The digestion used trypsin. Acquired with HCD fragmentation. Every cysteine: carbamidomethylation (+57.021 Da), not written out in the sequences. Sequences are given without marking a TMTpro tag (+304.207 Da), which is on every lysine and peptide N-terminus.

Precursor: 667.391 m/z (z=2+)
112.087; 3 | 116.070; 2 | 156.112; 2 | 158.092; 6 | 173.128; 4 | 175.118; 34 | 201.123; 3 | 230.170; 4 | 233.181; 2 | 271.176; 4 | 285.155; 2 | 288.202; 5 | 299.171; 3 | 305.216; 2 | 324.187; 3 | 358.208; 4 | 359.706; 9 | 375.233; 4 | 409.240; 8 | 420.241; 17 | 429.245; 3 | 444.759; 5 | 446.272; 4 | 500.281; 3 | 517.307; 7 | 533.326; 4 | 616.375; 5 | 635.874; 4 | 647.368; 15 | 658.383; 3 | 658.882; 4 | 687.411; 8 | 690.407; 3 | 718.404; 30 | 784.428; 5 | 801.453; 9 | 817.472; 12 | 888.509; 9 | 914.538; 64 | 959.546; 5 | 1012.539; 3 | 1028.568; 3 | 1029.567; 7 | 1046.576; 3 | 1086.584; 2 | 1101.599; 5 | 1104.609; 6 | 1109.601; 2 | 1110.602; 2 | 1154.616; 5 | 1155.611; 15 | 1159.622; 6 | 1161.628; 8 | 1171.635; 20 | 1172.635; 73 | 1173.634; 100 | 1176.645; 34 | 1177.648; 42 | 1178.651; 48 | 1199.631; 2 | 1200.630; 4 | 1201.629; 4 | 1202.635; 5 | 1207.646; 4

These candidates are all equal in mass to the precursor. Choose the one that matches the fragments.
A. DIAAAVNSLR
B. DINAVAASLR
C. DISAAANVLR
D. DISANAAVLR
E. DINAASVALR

Option B. Matched b and y fragment ions: 9 for A, 17 for B, 7 for C, 7 for D and 11 for E.

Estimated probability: 0.99
Fragment assignments:
| m/z | ion |
|---|---|
| 914.538 | y9 |
| 175.118 | y1 |
| 718.404 | b4 |
| 420.241 | b1 |
| 647.368 | b3 |
| 817.472 | b5 |
| 801.453 | y8 |
| 888.509 | b6 |
| 687.411 | y7 |
| 517.307 | y5 |
| 158.092 | y1-NH3 |
| 959.546 | b7 |
| 616.375 | y6 |
| 784.428 | y8-NH3 |
| 288.202 | y2 |
| 271.176 | y2-NH3 |
| 533.326 | b2 |
| 446.272 | y4 |
| 358.208 | y3-NH3 |
| 658.882 | parent-NH3^2+ |
| 375.233 | y3 |
| 1028.568 | b8-H2O |
| 1046.576 | b8 |
| 690.407 | a4 |
| 429.245 | y4-NH3 |
| 299.171 | int. INA |
| 500.281 | y5-NH3 |
| 658.383 | parent-H2O^2+ |
| 112.087 | immonium R-NH3 |
| 305.216 | tag ion |
| 285.155 | int. NAV |